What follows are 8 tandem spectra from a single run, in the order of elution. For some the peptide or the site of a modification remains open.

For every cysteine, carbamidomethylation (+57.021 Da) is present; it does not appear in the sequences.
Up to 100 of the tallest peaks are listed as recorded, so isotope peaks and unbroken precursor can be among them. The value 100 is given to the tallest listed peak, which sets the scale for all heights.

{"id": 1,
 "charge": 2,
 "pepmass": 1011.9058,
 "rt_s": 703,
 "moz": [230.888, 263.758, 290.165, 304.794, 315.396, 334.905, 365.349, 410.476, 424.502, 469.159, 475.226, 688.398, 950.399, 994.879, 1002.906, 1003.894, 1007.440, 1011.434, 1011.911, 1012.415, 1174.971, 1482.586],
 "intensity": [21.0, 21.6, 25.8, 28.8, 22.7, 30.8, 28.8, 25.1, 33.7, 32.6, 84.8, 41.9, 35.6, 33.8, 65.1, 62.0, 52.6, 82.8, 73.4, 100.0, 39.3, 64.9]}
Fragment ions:
y4: 475.226
y9: 950.399
y10: 1007.440
y14: 1482.586
b4: 469.159
precursor-17^2: 1002.906
Suggested sequence: CNGHASECVGSSSVDGENR with an M+1 precursor - probable, 90%
Chemical formula: C75H120N28O34S2
Monoisotopic mass: 2020.7963 Da
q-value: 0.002

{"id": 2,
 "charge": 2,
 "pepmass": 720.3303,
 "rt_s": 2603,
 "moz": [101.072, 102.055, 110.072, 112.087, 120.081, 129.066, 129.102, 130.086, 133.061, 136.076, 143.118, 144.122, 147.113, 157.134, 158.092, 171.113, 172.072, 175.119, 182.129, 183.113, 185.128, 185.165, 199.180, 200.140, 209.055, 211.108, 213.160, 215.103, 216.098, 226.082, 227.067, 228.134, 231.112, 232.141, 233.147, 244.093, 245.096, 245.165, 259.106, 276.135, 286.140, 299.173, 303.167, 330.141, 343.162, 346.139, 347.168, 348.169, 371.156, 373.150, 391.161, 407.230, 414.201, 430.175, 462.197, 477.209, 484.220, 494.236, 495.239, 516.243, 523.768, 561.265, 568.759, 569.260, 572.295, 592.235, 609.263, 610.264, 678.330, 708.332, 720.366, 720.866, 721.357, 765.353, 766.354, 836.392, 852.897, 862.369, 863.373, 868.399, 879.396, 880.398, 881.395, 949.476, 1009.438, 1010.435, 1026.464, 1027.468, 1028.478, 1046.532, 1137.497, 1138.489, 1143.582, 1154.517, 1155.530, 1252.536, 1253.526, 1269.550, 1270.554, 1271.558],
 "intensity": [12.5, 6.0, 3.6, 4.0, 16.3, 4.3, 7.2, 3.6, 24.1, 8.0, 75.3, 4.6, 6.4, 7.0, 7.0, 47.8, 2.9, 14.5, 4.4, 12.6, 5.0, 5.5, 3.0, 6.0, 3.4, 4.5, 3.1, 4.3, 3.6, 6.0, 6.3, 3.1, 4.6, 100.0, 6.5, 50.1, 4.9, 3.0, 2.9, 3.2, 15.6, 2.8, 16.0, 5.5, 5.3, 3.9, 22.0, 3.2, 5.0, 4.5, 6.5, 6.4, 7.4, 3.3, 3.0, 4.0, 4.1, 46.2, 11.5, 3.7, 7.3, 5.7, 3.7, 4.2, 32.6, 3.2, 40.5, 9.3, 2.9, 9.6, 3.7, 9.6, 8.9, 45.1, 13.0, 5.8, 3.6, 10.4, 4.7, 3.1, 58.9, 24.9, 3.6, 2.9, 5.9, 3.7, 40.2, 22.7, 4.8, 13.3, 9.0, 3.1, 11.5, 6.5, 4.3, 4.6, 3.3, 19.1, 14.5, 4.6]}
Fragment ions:
y1: 175.119
y2: 232.141
y3: 347.168
y4: 494.236
y5: 609.263
y6: 708.332
y7: 765.353
y8: 879.396
y9: 1026.464
y10: 1154.517
y11: 1269.550
b2: 171.113
b3: 286.140
b4: 414.201
b5: 561.265
y1-17: 158.092
y3-17: 330.141
y4-17: 477.209
y5-17: 592.235
y8-17: 862.369
y9-17: 1009.438
y10-17: 1137.497
y10-18^2: 568.759
a2: 143.118
internal NG: 172.072
internal VD: 215.103
internal DQ-28: 216.098
internal DQ: 244.093
internal QF: 276.135
internal VDQ: 343.162
internal DQF: 391.161
Imm-Q: 101.072
Imm-R-17: 112.087
Imm-F: 120.081
a2 isotope: 144.122
internal DQ isotope: 245.096
y3 isotope: 348.169
y4 isotope: 495.239
y10-18^2 isotope: 569.260
y5 isotope: 610.264
y7 isotope: 766.354
y8-17 isotope: 863.373
y8 isotope: 880.398
y8 2nd isotope: 881.395
y9-17 isotope: 1010.435
y9 isotope: 1027.468
y9 2nd isotope: 1028.478
y10 isotope: 1155.530
y11 isotope: 1270.554
y11 2nd isotope: 1271.558
Suggested sequence: AVDQFNGVDFN[+0.9840]GR - secure, 98%
Chemical formula: C62H90N18O22
Monoisotopic mass: 1438.6477 Da
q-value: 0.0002

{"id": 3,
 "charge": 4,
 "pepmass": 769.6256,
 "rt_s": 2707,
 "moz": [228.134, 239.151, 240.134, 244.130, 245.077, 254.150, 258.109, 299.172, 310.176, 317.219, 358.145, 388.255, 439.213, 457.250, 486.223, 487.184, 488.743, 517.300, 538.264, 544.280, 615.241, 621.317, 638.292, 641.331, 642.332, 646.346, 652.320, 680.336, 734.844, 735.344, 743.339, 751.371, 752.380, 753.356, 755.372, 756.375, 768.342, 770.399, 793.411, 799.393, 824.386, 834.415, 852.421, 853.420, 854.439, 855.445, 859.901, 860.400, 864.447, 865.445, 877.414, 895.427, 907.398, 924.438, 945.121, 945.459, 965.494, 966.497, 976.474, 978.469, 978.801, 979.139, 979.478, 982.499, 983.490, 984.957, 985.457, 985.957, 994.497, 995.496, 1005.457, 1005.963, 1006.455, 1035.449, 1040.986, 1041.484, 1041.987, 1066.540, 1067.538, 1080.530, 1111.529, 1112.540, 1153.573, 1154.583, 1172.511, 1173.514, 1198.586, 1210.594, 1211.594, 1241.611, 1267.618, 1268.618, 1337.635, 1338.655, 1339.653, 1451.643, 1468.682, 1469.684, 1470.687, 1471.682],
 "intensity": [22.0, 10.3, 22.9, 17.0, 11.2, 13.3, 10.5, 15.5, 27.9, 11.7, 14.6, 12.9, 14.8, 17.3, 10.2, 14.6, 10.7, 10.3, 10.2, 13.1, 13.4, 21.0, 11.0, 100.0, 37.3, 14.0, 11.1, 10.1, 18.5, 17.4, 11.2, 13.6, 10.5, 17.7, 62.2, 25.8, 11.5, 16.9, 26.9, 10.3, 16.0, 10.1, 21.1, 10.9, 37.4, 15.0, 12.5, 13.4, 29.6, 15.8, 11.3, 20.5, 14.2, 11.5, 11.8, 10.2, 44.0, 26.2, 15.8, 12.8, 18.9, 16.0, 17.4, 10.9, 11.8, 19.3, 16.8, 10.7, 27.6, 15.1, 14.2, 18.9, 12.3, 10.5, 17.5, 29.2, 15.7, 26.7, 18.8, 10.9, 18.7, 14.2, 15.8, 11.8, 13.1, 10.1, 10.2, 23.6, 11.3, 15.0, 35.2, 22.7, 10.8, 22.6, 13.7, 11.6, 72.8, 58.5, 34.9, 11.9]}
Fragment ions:
y2: 310.176
y3: 457.250
y4: 544.280
y5: 641.331
y6: 755.372
y7: 854.439
y8: 982.499
y9: 1111.529
y12: 1468.682
y12^2: 734.844
y16^2: 984.957
y17^2: 1041.484
y20^2: 1198.586
y25^3: 978.469
b3: 244.130
b7: 680.336
b9: 895.427
b10: 994.497
y12-17: 1451.643
b9-18: 877.414
b9-18^2: 439.213
b10-18: 976.474
b10-18^2: 488.743
a10: 966.497
internal QV: 228.134
internal DE: 245.077
internal EQ: 258.109
internal PME: 358.145
internal LDEQ: 486.223
internal PMEE: 487.184
internal PMEEQ: 615.241
y5 isotope: 642.332
y12^2 isotope: 735.344
y6 isotope: 756.375
y7 isotope: 855.445
y25^3 isotope: 978.801
y25^3 2nd isotope: 979.139
y25^3 3rd isotope: 979.478
y16^2 isotope: 985.457
y16^2 2nd isotope: 985.957
b10 isotope: 995.496
y17^2 isotope: 1041.987
y9 isotope: 1112.540
y12 isotope: 1469.684
y12 2nd isotope: 1470.687
y12 3rd isotope: 1471.682
Suggested sequence: AATLDAHSQVLDEQKPMEEQVNPSFYK - secure, 99%
Chemical formula: C134H207N35O46S
Monoisotopic mass: 3074.4655 Da
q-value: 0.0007

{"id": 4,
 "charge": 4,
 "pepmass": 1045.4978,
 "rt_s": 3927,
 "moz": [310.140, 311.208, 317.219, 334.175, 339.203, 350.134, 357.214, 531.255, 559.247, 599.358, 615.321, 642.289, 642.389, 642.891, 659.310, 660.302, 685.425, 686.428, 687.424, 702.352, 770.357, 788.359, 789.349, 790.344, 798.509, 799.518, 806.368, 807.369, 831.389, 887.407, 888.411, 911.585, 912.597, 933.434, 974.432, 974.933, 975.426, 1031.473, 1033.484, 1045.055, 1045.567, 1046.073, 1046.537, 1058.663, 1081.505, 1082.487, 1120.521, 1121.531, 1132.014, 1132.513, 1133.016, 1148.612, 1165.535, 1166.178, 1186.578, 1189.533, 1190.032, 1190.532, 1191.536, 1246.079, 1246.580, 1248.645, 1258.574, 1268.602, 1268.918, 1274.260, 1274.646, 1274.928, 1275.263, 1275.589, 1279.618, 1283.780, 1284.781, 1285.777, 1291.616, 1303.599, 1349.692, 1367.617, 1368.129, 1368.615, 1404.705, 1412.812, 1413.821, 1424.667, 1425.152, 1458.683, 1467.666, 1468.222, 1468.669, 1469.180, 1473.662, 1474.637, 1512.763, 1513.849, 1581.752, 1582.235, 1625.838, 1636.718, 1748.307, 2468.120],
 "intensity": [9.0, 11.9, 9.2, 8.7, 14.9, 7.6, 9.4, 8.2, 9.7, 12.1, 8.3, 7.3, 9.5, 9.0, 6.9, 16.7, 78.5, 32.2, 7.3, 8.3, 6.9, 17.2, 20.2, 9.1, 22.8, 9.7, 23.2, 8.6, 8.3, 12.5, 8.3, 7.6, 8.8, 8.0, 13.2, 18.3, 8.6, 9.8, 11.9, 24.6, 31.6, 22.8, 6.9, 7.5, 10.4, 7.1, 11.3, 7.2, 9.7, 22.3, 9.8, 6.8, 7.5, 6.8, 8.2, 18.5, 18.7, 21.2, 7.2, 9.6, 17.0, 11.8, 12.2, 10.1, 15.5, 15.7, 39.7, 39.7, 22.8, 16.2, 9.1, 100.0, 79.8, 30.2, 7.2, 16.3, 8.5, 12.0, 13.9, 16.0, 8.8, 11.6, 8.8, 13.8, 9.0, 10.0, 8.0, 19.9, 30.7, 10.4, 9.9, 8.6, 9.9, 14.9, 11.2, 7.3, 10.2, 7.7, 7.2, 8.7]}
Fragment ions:
y7: 615.321
y8: 702.352
y9: 831.389
y11: 1033.484
y12: 1120.521
y15: 1473.662
y16: 1636.718
y17^2: 887.407
y19^2: 974.432
y21^2: 1081.505
y22^2: 1132.014
y23^2: 1189.533
y24^2: 1246.079
y26^2: 1367.617
y28^2: 1467.666
y36^3: 1274.260
b4: 357.214
y28-18^2: 1458.683
b4-18: 339.203
y19^2 isotope: 974.933
y19^2 2nd isotope: 975.426
y12 isotope: 1121.531
y22^2 isotope: 1132.513
y22^2 2nd isotope: 1133.016
y23^2 isotope: 1190.032
y23^2 2nd isotope: 1190.532
y24^2 isotope: 1246.580
y26^2 isotope: 1368.129
Suggested sequence: AATLPTEFGQNLSLENLDTTISSHYSEHSTTESGTAGGPR with an M+2 precursor - uncertain, 60%; else AATLPTEFGQN[+0.9840]LSLENLDTTISSHYSEHSTTESGTAGGPR with an M+1 precursor - outside chance, 20%; else none of these - outside chance, 20%
The 1 Da shift has two readings: isotope or deamidation.

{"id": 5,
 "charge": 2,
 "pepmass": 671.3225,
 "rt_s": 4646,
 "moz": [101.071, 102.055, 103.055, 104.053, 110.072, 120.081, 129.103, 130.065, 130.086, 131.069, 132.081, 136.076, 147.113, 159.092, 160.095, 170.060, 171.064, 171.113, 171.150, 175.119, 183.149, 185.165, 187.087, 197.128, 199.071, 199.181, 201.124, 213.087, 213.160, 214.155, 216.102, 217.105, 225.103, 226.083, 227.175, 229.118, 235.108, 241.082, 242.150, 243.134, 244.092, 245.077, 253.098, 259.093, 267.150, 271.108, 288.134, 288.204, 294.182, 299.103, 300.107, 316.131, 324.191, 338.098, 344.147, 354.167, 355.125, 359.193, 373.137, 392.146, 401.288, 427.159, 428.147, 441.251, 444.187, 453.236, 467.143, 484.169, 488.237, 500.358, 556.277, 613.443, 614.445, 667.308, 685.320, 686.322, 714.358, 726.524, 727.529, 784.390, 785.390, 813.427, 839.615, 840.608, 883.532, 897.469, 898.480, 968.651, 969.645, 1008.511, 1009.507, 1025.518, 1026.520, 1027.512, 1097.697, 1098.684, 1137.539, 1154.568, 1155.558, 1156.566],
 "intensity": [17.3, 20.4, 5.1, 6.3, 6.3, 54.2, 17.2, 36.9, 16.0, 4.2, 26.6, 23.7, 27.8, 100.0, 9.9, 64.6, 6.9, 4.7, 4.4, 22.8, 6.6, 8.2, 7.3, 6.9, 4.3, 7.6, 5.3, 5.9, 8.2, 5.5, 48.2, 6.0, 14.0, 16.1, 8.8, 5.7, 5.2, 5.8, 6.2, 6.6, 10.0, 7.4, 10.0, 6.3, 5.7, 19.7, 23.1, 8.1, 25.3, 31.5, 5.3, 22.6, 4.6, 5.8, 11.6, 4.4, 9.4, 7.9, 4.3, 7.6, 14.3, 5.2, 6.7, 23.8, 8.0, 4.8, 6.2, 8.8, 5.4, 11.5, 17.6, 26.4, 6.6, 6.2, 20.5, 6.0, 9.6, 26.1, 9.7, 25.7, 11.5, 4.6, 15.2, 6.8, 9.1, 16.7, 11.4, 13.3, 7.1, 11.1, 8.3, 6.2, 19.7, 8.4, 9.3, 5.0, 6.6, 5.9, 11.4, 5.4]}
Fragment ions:
y1: 147.113
y2: 294.182
y3: 441.251
y4: 556.277
y5: 685.320
y6: 784.390
y7: 897.469
y8: 1026.520
y9: 1155.558
b2: 316.131
y1-18: 129.103
y1-17: 130.086
y5-18: 667.308
y8-18: 1008.511
y9-18: 1137.539
b3-18: 427.159
b3-17: 428.147
a2: 288.134
internal VED: 344.147
internal EDF: 392.146
Imm-E: 102.055
Imm-F: 120.081
Imm-W: 159.092
Imm-W isotope: 160.095
y5 isotope: 686.322
y6 isotope: 785.390
y7 isotope: 898.480
y8-18 isotope: 1009.507
y9 isotope: 1156.566
Suggested sequence: WEQ[+0.9840]LVEDFFK - secure, 99%
Chemical formula: C65H88N12O19
Monoisotopic mass: 1340.6289 Da
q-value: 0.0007

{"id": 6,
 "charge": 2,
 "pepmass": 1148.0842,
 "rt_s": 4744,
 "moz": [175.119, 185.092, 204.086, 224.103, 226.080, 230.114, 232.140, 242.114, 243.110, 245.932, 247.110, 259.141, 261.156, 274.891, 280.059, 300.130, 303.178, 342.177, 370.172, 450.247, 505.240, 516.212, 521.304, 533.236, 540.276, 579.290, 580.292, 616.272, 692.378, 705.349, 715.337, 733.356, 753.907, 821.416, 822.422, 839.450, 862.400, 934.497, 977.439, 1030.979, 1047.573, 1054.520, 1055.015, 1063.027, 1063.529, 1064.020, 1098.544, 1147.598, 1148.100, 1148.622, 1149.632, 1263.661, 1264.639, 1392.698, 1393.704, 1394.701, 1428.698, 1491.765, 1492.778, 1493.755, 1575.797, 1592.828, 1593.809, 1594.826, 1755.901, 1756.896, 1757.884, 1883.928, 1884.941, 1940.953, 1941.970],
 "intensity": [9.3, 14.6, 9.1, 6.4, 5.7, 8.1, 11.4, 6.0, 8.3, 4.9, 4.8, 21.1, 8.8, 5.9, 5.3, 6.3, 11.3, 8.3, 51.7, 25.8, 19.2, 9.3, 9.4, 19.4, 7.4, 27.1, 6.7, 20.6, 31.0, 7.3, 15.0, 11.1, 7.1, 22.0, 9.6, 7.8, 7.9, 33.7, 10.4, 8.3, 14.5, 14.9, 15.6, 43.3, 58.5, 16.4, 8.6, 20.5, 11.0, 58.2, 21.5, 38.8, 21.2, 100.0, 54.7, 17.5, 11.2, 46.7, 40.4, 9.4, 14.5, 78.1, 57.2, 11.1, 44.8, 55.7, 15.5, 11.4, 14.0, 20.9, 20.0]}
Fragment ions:
y1: 175.119
y2: 232.140
y3: 303.178
y4: 450.247
y5: 579.290
y6: 692.378
y7: 821.416
y8: 934.497
y9: 1047.573
y11: 1263.661
y12: 1392.698
y13: 1491.765
y14: 1592.828
y15: 1755.901
y16: 1883.928
y17: 1940.953
y19^2: 1063.027
y20^2: 1098.544
b6: 540.276
y14-17: 1575.797
y19-17^2: 1054.520
internal PS: 185.092
internal PSG-18: 224.103
internal PSG: 242.114
internal PSGQ: 370.172
internal PSGQY: 533.236
y5 isotope: 580.292
y7 isotope: 822.422
y19-17^2 isotope: 1055.015
y19^2 isotope: 1063.529
y12 isotope: 1393.704
y12 2nd isotope: 1394.701
y13 isotope: 1492.778
y15 isotope: 1756.896
y16 isotope: 1884.941
y17 isotope: 1941.970
Suggested sequence: VAPSGQYTVEDTLLELEFAGR - secure, 99%
Chemical formula: C102H159N25O35
Monoisotopic mass: 2294.1430 Da
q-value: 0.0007

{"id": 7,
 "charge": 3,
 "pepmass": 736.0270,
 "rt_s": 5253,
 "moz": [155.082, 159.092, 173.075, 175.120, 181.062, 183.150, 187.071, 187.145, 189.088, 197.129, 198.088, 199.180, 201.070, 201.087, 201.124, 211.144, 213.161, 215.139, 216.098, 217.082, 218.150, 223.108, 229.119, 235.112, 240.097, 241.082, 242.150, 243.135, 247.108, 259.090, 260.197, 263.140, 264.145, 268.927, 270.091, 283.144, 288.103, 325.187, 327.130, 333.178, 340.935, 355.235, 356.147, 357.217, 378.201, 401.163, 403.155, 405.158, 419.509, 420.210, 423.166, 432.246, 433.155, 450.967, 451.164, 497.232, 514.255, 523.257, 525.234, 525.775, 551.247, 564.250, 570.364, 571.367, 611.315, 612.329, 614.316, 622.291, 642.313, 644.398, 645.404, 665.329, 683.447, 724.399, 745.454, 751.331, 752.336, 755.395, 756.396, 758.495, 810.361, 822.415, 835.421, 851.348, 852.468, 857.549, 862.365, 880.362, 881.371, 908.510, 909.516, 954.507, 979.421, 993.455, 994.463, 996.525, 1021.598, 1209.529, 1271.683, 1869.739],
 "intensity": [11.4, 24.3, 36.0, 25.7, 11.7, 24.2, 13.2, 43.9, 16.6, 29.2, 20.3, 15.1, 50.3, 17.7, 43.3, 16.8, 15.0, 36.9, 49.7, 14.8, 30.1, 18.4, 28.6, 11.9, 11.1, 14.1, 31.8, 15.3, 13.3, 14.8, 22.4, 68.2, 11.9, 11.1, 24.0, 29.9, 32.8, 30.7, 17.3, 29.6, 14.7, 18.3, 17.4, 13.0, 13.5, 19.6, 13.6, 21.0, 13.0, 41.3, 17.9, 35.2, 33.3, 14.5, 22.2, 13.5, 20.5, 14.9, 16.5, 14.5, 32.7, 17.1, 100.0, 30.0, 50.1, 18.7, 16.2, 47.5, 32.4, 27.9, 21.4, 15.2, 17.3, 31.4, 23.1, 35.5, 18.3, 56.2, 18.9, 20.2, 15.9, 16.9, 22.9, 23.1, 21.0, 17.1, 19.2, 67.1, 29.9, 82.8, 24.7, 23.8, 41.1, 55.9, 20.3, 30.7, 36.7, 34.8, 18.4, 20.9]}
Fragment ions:
y2: 218.150
y3: 333.178
y4: 420.210
y5: 551.247
y6: 622.291
y7: 751.331
y8: 880.362
y9: 993.455
y9^2: 497.232
y11: 1209.529
b2: 229.119
b4: 401.163
b5: 514.255
b6: 642.313
b7: 755.395
b9: 996.525
y8-18: 862.365
a2: 201.124
a6: 614.316
internal LQL: 355.235
y7 isotope: 752.336
b7 isotope: 756.396
y8 isotope: 881.371
y9 isotope: 994.463
Suggested sequence: VEGDLQLLQSEIEEAMSDAK with an M+1 precursor - secure, 99%
Chemical formula: C92H153N23O37S
Monoisotopic mass: 2204.0518 Da
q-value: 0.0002

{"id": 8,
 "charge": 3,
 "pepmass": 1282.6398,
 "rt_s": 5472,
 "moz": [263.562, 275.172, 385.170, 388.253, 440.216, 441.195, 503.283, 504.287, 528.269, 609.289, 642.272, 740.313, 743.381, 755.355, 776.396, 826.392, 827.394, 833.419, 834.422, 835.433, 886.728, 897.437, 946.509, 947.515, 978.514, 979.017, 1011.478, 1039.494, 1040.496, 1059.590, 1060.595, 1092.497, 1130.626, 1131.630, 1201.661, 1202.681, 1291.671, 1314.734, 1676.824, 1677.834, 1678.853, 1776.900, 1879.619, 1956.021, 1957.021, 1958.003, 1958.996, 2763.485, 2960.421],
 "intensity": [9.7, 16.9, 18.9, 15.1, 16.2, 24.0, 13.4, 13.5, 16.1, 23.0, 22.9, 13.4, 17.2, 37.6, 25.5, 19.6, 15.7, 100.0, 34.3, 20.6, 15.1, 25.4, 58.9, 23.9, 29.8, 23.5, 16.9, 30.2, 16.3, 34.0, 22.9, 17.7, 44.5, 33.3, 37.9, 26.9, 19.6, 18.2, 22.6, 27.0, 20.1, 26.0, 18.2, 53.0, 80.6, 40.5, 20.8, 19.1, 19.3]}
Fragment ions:
y2: 275.172
y3: 388.253
y4: 503.283
y6: 776.396
y7: 833.419
y8: 946.509
y9: 1059.590
y10: 1130.626
y11: 1201.661
y12: 1314.734
y18: 1956.021
y18^2: 978.514
b5: 528.269
b10: 1039.494
b7-18: 740.313
internal PATD: 385.170
internal PIDDPA: 609.289
internal PATDQE: 642.272
y4 isotope: 504.287
y7 isotope: 834.422
y8 isotope: 947.515
y18^2 isotope: 979.017
b10 isotope: 1040.496
y9 isotope: 1060.595
y10 isotope: 1131.630
y18 isotope: 1957.021
Suggested sequence: TSEPIDDPAIAYSSSGGGALPATDQELAALLGCLDIQK with an M+1 precursor - probable, 90%
Chemical formula: C165H266N42O61S
Monoisotopic mass: 3843.8724 Da
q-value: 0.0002

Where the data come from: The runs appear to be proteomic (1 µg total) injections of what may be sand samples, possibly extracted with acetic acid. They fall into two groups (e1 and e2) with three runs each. enzyme=trypsin. Fragmentation used: HCD.